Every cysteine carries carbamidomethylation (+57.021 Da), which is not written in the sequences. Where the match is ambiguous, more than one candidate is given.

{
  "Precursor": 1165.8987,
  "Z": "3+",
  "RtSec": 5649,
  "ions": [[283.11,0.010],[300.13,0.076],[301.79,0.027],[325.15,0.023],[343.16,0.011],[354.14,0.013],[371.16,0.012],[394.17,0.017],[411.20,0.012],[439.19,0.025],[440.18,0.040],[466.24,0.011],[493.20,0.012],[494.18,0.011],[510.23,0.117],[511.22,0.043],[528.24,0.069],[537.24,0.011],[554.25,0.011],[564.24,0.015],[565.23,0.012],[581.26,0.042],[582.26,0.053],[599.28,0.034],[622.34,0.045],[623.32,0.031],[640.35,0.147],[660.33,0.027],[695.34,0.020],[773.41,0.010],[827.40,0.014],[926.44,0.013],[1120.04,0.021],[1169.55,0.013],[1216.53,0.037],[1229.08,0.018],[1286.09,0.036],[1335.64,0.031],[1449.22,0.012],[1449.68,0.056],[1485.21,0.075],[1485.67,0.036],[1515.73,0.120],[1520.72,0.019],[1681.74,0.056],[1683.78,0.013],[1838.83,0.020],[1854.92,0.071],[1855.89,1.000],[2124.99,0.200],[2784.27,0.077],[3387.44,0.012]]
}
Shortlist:
- EVNNAALDVNFALPGDPGWPLNQMYEPPRDR (90%)
Formula: C155H231N43O48S; Monoisotopic mass: 3494.6677 Da; Bond coverage: 10 of 30; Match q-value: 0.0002; Precursor neutral mass: 3494.674 Da; Residues whose order the peaks leave open: E1-N3, N4-A5, N10-L13, P14-D16, P17-W19, P20-E26, P27-R31
Annotation: internal-NNA = 300.13 | b3-H2O = 325.15 | b3 = 343.16 | internal-NNAA = 371.16 | b4-H2O = 439.19 | b4-NH3 = 440.18 | internal-PPRD = 466.24 | b5-H2O = 510.23 | b5-NH3 = 511.22 | b5 = 528.24 | b6-H2O = 581.26 | b6-NH3 = 582.26 | b6 = 599.28 | y5-H2O = 622.34 | y5-NH3 = 623.32 | y5 = 640.35 | b7-NH3 = 695.34 | b8 = 827.40 | b9 = 926.44 | b11-H2O = 1169.55 | y25^2 = 1449.22 | y12 = 1515.73 | y13-H2O = 1683.78 | y15-NH3 = 1838.83 | y15 = 1855.89 | y18 = 2124.99 | y24 = 2784.27

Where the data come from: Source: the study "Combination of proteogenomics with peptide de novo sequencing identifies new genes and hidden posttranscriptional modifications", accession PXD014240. The sample was prepared from Sordaria macrospora. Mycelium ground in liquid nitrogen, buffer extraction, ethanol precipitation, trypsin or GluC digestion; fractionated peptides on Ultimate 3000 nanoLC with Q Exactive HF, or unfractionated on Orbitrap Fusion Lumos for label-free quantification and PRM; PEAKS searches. Sample details: strain: R19027 (wild type); genotype: wild type; genome: PRJNA391581; material: mycelium; time: 7 days; medium: BMM liquid medium; method: trypsin digestion, pH 8. Enzymatic digestion was performed using trypsin.